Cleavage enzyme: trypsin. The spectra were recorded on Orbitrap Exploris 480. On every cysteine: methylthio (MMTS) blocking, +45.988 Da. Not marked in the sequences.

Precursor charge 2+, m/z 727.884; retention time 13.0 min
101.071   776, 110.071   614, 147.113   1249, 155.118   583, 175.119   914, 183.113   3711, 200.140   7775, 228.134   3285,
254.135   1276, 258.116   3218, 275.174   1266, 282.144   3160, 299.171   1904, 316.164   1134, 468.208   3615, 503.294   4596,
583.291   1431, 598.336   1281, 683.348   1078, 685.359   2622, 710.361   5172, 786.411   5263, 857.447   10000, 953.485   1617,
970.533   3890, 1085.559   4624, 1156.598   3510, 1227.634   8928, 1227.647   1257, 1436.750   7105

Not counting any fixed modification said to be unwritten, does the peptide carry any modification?
No modifications to list.

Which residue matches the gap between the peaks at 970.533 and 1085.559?
The residue mass of aspartate (D) is 115.027, which matches the gap of 115.026.

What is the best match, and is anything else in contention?
  QVAADIATSSHVQK (0.99)

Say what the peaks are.
101.071 a1
110.071 immonium H
147.113 y1
200.140 a2
228.134 b2
275.174 y2
282.144 b3-NH3
299.171 b3
468.208 b5-NH3
598.336 y5
685.359 y6
786.411 y7
857.447 b9
970.533 y9
1085.559 y10
1156.598 y11
1227.634 y12

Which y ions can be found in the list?
y1, y2, y5, y6, y7, y9, y10, y11 and y12.

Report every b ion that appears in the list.
b2, b3 and b9.

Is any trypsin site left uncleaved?
No, none.

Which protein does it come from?
Guanylate cyclase (EOD39_8564, A0A662YZ26, Acipenser ruthenus), residues 1695 to 1708 (shared; other genes: 1).